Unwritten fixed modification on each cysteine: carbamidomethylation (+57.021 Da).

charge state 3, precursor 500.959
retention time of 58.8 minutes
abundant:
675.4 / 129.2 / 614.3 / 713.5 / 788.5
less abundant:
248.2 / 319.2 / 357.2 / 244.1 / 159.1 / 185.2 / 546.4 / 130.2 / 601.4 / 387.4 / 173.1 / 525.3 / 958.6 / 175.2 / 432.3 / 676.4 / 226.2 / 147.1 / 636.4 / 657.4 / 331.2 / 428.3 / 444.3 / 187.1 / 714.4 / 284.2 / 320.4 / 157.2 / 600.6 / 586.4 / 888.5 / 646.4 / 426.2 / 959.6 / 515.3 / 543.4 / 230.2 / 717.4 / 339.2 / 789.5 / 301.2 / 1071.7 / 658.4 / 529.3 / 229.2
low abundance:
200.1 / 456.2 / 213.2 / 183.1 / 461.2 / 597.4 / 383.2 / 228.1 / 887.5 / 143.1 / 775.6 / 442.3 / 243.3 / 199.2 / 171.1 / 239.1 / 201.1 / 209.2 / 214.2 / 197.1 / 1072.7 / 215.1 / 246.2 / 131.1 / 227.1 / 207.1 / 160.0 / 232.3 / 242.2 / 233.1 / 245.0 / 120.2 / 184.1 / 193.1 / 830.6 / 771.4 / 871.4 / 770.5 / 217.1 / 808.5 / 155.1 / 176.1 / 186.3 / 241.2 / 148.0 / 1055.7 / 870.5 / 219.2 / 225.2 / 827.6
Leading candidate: VSDKLAVIENLATK [very high]
PTMs: none
Monoisotopic mass: 1499.8559 Da
Organism: Mycolicibacterium smegmatis
Order not fixed by the main ion series: V1-S2
Matched peaks: 129.2 y1-H2O; 147.1 y1; 159.1 a2; 187.1 b2; 230.2 y2-H2O; 248.2 y2; 284.2 b3-H2O; 319.2 y3; 357.2 b7++; 432.3 y4; 444.3 y8++; 515.3 a5; 525.3 b5-H2O; 529.3 y5-NH3; 543.4 b5; 546.4 y5; 597.4 b6-NH3; 600.6 y11++; 614.3 b6; 657.4 y6-H2O; 675.4 y6; 676.4 y6 M+1; 713.5 b7; 714.4 b7 M+1; 770.5 y7-H2O; 771.4 y7-NH3; 788.5 y7; 789.5 y7 M+1; 808.5 b8-H2O; 870.5 y8-NH3; 887.5 y8; 958.6 y9; 959.6 y9 M+1; 1071.7 y10; 1072.7 y10 M+1

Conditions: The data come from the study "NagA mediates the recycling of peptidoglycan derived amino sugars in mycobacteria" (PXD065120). The sample was prepared from Mycolicibacterium smegmatis. enzyme=trypsin. Source instrument: Orbitrap Fusion. Low-resolution MS/MS; allow 0.5 m/z on fragment masses.